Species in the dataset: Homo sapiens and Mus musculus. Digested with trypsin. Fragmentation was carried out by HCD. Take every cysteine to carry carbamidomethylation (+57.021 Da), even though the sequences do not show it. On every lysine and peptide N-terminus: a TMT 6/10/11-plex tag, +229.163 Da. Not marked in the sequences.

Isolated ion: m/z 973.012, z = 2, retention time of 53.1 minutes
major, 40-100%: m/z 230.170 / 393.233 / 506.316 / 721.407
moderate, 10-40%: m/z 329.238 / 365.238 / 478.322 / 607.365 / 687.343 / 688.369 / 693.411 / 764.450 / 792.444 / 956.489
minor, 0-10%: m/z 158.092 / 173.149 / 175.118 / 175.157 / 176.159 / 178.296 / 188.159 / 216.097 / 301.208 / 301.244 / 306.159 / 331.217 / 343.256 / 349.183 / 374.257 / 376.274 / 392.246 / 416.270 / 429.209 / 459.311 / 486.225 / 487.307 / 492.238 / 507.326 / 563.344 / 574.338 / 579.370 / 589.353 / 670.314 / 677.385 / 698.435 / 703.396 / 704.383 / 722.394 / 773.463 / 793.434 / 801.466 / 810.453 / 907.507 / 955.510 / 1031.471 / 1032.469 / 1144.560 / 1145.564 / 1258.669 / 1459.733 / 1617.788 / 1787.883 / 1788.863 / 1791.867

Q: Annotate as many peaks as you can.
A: y(1) +R (175.118); y(3) +SS (349.183); y(7) (687.343); y(11) (1031.471); y(12) +L (1144.560); b(1) +V (329.238); b(2) +S (416.270); b(3) +A (487.307); b(4) +S (574.338); b(6) +NI (801.466); y(1)-NH3 (158.092); y(4)-NH3 (429.209); y(5)-NH3 (486.225); y(7)-NH3 (670.314); a(1) (301.244); a(3) (459.311); tag ion (230.170); y(11) iso1 (1032.469); y(12) iso1 (1145.564)

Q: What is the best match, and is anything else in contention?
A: VSASNILGTGEPSGPSSR
P(correct): 99%

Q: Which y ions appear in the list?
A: y1, y3, y7, y11 and y12.

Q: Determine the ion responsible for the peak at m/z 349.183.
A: The peak at m/z 349.183 is the ion y(3), which here means the last 3 residues (SSR), charge 1+.

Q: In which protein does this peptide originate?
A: Contactin-2 (Cntn2, Q61330, Mus musculus), residues 687 to 704.

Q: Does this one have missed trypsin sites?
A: Zero.